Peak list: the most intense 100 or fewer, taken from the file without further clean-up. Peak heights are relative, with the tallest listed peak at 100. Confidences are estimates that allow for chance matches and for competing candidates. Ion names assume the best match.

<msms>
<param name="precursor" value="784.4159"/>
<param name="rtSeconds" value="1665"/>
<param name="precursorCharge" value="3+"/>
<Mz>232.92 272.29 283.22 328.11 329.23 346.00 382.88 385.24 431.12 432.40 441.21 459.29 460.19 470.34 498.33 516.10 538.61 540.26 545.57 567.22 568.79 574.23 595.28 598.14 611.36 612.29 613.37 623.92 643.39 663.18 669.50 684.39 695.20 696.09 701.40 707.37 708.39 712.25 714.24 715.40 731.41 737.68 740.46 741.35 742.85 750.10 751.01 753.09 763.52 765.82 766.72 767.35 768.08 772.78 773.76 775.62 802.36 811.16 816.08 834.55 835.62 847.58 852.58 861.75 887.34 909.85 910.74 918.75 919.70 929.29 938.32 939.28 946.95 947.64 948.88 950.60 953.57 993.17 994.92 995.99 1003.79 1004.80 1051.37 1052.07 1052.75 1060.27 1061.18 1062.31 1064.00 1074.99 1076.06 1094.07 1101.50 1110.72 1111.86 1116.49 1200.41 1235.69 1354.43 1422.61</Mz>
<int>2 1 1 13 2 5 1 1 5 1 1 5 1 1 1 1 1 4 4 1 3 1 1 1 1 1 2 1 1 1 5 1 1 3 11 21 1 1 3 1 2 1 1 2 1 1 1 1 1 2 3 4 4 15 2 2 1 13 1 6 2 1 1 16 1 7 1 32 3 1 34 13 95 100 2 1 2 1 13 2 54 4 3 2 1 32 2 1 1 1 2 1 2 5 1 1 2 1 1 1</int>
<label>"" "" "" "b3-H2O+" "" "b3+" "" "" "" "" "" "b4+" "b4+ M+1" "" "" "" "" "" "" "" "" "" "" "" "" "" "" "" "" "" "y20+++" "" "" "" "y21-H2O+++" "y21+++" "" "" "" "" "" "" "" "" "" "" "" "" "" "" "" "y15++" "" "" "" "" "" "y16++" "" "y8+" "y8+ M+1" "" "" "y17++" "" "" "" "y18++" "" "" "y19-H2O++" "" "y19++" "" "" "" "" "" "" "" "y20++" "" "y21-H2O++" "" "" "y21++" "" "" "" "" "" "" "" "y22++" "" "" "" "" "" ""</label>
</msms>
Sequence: MTLLGNTSANITATKPMTASTVK
Confidence: firm
Modifications: none; Molecular formula: C99H175N27O34S2; Monoisotopic mass: 2350.2236 Da; Mass error: +1.0 ppm; Share of listed intensity explained: 57%; Protein: MurNAc-LAA domain-containing protein (FXB42_04285, A0A5D0WT33); Taxon: Acetobacterium wieringae

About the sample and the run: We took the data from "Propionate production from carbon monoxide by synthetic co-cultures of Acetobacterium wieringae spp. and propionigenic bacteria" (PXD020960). Organisms in this study: Acetobacterium wieringae and Anaerotignum neopropionicum DSM 3847. Experimental condition: strain: Acetobacterium wieringae strain JM + Anaerotignum neopropionicum DSM 3847; material: cell pellet; treatment: carbon monoxide with 20 mM acetate; medium: basal medium with 1 mM formate, 0.1 g/L yeast extract, 20 mM acetate, CO/N2/CO2 (50:30:20) headspace; time: day 4; extract: SDS lysate, in-gel trypsin digest; fraction: gel slice 2. The digesting enzyme was trypsin. Fragment spectra were generated by CID and measured on LTQ Orbitrap. Fragment tolerance: 0.5 m/z.